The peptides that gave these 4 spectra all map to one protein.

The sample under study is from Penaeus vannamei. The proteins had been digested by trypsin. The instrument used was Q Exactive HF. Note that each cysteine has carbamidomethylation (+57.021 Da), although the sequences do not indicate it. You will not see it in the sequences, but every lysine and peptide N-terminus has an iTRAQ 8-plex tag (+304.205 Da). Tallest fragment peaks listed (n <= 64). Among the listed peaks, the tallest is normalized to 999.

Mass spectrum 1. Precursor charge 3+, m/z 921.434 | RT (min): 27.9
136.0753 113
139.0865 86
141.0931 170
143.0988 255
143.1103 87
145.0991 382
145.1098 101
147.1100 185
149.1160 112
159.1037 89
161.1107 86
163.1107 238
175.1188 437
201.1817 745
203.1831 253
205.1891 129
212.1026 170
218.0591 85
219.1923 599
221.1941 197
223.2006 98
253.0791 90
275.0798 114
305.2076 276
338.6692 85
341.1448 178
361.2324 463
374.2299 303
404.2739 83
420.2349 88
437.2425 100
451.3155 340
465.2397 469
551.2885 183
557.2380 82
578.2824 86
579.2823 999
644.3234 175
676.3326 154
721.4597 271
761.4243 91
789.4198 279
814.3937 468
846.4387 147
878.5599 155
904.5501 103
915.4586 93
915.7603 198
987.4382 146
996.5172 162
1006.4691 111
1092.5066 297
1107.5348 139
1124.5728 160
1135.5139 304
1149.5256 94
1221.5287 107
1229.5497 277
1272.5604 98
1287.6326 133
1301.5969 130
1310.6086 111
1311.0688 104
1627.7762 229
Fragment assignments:
- y(1) +R, 175.1188
- y(3) +NK, 721.4597
- y(3)²⁺, 361.2324
- y(5) +CD, 996.5172
- y(6) +Q, 1124.5728
- y(7) +Y, 1287.6326
- y(7)²⁺, 644.3234
- y(10) +PNE, 1627.7762
- y(10)²⁺, 814.3937
- y(13)²⁺ +GCE, 987.4382
- y(15)²⁺ +PL, 1092.5066
- y(16)²⁺ +N, 1149.5256
- b(1) +C, 465.2397
- b(2) +N, 579.2823
- b(3) +P, 676.3326
- b(4) +L, 789.4198
- b(5) +G, 846.4387
- b(6) +C, 1006.4691
- b(7) +E, 1135.5139
- y(6)-NH3, 1107.5348
- a(1), 437.2425
- a(2), 551.2885
- a(4), 761.4243
- precursor-NH3³⁺, 915.7603
- int. NP, 212.1026
- int. GC, 218.0591
- int. EPN, 341.1448
- int. PLGCE, 557.2380
- imm. Y, 136.0753
Putative IDs:
1. CNPLGCEPNEYQCDNKR: 0.99

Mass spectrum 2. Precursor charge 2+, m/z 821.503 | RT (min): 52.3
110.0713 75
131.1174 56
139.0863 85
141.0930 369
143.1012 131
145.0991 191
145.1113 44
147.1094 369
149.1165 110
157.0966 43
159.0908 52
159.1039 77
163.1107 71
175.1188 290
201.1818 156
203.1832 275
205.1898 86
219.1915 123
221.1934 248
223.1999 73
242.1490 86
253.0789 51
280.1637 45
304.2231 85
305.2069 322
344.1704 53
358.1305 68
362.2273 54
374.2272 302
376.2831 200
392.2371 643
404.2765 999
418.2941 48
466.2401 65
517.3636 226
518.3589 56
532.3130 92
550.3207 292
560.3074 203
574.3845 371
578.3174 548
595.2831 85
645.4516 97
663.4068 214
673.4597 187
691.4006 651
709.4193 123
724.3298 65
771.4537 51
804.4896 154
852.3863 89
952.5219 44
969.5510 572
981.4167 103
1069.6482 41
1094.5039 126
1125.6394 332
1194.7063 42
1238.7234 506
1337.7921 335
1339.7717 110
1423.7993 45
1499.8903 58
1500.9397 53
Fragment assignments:
- y(1) +R, 175.1188
- y(6), 771.4537
- y(8) +PT, 969.5510
- y(10) +GV, 1125.6394
- y(11) +I, 1238.7234
- b(1) +V, 404.2765
- b(2) +I, 517.3636
- b(3) +G, 574.3845
- b(4) +V, 673.4597
- b(8), 1069.6482
- y(2)-NH3, 344.1704
- y(8)-NH3, 952.5219
- a(1), 376.2831
- imm. W, 159.0908
Putative IDs:
1. VIGVPTPTVIWR: 0.99

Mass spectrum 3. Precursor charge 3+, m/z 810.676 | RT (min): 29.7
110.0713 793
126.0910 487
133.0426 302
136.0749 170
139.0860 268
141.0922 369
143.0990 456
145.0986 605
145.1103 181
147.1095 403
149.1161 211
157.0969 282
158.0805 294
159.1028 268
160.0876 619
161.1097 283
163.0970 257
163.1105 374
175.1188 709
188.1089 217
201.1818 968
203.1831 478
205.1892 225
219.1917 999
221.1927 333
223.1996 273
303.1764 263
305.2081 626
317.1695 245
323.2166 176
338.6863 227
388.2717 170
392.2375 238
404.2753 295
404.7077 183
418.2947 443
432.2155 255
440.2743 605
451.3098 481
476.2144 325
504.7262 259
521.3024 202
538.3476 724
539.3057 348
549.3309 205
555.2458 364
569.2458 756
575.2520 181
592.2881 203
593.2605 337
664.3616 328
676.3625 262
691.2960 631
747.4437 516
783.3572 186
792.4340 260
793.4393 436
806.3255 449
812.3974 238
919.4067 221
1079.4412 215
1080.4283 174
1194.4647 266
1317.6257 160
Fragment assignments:
- y(1) +R, 175.1188
- y(2) +Q, 303.1764
- y(3) +E, 432.2155
- y(6) +GSD, 691.2960
- y(7) +D, 806.3255
- y(8) +L, 919.4067
- y(9) +C, 1079.4412
- y(10) +D, 1194.4647
- b(1) +S, 392.2375
- b(2) +F, 539.3057
- b(3) +H, 676.3625
- b(3)²⁺, 338.6863
- b(5)²⁺ +CD, 476.2144
- b(6)²⁺ +G, 504.7262
- b(7)²⁺ +E, 569.2458
- b(2)-H2O, 521.3024
- imm. H, 110.0713
- imm. C(cam), 133.0426
- whole tag, 305.2081
Putative IDs:
1. SFHCDGEVDCLDGSDEQR: 0.99

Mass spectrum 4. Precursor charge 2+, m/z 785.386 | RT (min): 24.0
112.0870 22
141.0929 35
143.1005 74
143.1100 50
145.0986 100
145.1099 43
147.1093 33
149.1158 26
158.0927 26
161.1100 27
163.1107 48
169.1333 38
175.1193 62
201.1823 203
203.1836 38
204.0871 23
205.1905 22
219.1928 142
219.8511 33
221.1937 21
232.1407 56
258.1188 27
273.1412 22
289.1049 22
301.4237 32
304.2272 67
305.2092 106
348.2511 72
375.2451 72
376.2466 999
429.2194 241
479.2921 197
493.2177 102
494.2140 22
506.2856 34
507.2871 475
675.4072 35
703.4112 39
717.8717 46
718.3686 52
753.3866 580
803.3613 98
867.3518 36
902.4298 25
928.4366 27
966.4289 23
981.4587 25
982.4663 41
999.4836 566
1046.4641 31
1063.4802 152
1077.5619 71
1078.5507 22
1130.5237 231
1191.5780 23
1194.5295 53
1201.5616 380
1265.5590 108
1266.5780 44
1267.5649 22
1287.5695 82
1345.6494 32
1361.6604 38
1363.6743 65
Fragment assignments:
- y(1) +R, 175.1193
- y(2) +G, 232.1407
- y(4) +NM(+15.99), 493.2177
- y(8), 867.3518
- y(9) +V, 966.4289
- y(10) +P, 1063.4802
- y(11) +M, 1194.5295
- b(1) +A, 376.2466
- b(2) +M, 507.2871
- b(4) +PV, 703.4112
- b(8), 1077.5619
- b(9) +N, 1191.5780
- y(1)-NH3, 158.0927
- y(4)-CH4SO, 429.2194
- y(8)-CH4SO, 803.3613
- y(9)-CH4SO, 902.4298
- y(10)-CH4SO, 999.4836
- y(10)-NH3, 1046.4641
- y(11)-CH4SO, 1130.5237
- a(1), 348.2511
- a(2), 479.2921
- precursor-CH4SO²⁺, 753.3866
- imm. R-NH3, 112.0870
- whole tag, 305.2092
Putative IDs:
1. AMPVGTTDNM(+15.99)GR: 0.99

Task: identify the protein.
Basement membrane-specific heparan sulfate proteoglycan core protein (C7M84_024880, A0A3R7MHL2).

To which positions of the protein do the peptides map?
AMPVGTTDNMGR (29-40), CNPLGCEPNEYQCDNKR (123-139), SFHCDGEVDCLDGSDEQR (188-205), VIGVPTPTVIWR (233-244).

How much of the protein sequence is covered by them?
Sequence coverage is 13% (59 of 449 residues).